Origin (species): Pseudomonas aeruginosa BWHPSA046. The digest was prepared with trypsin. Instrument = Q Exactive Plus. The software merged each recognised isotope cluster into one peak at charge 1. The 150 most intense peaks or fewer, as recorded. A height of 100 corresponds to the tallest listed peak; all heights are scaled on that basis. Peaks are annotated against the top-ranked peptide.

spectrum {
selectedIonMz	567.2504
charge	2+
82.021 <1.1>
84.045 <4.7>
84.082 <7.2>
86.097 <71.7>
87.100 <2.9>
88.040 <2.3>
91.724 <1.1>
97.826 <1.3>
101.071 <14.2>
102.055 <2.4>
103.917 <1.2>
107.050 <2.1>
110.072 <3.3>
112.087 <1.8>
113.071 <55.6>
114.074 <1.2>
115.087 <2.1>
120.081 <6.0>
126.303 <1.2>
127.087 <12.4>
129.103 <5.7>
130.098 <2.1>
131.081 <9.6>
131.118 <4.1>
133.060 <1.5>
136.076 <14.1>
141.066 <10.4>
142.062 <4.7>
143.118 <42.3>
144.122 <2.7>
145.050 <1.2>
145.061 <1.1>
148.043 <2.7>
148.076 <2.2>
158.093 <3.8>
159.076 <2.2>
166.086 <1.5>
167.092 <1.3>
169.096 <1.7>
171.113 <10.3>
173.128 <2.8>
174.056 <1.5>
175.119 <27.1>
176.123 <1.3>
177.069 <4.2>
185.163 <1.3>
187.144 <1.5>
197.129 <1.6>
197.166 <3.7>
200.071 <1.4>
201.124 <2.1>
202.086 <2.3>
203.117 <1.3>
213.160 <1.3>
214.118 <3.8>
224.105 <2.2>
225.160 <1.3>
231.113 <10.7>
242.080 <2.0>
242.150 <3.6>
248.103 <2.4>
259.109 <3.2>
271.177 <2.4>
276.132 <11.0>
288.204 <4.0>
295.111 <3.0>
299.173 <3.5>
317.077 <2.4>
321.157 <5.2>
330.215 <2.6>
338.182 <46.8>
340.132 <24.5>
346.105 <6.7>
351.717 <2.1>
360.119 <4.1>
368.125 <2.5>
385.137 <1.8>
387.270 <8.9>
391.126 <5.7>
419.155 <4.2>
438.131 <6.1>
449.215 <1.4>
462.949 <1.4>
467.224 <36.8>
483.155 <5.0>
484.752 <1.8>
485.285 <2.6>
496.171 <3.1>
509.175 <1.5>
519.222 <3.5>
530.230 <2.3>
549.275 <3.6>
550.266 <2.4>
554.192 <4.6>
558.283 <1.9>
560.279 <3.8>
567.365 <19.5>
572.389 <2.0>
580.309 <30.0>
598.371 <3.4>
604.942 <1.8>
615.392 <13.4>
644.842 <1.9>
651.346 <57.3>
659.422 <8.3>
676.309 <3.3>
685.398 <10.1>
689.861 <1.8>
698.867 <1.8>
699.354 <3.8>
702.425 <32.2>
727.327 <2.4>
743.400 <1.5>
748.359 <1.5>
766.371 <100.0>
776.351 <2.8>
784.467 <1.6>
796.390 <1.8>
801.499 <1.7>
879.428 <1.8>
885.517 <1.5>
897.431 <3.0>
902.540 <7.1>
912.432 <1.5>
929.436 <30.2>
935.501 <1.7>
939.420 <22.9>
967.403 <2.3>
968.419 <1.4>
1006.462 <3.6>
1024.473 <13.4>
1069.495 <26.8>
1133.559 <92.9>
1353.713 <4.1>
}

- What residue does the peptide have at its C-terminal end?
  Arginine, symbol R.

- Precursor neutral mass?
  1132.486 Da, from (m/z − 1.00728) × 2.

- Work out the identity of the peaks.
  84.045 immonium E-H2O, 86.097 immonium L/I, 87.100 immonium L/I isotope, 88.040 immonium D, 102.055 immonium E, 112.087 immonium R-NH3, 136.076 immonium Y, 158.093 y1-NH3, 175.119 y1, 176.123 y1 isotope, 177.069 a1, 321.157 y2-NH3, 338.182 y2, 340.132 a2, 368.125 b2, 419.155 b3-CH4SO, 449.215 y3-H2O, 467.224 y3, 483.155 b3, 554.192 b4, 580.309 y4, 651.346 y5, 748.359 y6-H2O, 766.371 y6, 929.436 y7

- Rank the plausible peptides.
  [+57.0215]-M[+15.9949]YDAIEYR [highly likely]

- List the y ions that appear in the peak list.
  y1, y2, y3, y4, y5, y6 and y7.

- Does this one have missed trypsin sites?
  No missed cleavages.

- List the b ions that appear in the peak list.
  b2, b3 and b4.